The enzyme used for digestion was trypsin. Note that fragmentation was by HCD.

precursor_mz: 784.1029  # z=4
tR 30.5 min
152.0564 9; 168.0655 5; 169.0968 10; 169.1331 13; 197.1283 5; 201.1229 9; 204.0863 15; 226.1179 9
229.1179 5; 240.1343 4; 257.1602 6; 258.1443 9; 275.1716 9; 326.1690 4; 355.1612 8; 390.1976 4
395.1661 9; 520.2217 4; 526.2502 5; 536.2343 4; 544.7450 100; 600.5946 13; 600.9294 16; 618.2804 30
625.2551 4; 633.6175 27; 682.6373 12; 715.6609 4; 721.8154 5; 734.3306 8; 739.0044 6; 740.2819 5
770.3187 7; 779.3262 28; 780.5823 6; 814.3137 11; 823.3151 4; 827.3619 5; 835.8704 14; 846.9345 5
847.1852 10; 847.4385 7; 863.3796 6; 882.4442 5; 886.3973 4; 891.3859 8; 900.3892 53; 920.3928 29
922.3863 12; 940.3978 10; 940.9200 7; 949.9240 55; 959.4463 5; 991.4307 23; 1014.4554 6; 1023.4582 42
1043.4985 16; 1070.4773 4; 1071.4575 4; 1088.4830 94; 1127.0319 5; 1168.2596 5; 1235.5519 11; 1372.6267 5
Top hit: EQHTEDTVKDC[Carbamidomethyl]VDIEVFPAGENTEDQK
Est. probability: 99%
Other contenders: none in contention
PTMs: carbamidomethylation on C11 | Chemical formula: C130H201N35O53S | Calculated mass: 3132.3830 Da | Error: -0.2 ppm | Explained intensity: 82% | Bond coverage: 16 of 26
What each peak is: 169.10 = int PA | 201.12 = int TV | 226.12 = int PAG | 229.12 = int DI | 257.16 = y2-H2O | 258.14 = y2-NH3 | 275.17 = y2 | 355.16 = int PAGE | 390.20 = y3 | 395.17 = b3 | 536.23 = y10-NH3^2 | 544.75 = y10^2 | 600.59 = b15^3 | 600.93 = b15^3 13C | 618.28 = y11^2 | 625.26 = b5 | 633.62 = b16^3 | 682.64 = b17^3 | 721.82 = b12^2 | 734.33 = y6 | 740.28 = b6 | 770.32 = b13-H2O^2 | 779.33 = b13^2 | 823.32 = b7-H2O | 827.36 = b14-NH3^2 | 835.87 = b14^2 | 863.38 = y7 | 891.39 = b15-H2O^2 | 900.39 = b15^2 | 920.39 = y8 | 922.39 = b8-H2O | 940.40 = b8 | 940.92 = b16-H2O^2 | 949.92 = b16^2 | 991.43 = y9 | 1014.46 = b17-H2O^2 | 1023.46 = b17^2 | 1070.48 = y10-H2O | 1071.46 = y10-NH3 | 1088.48 = y10 | 1235.55 = y11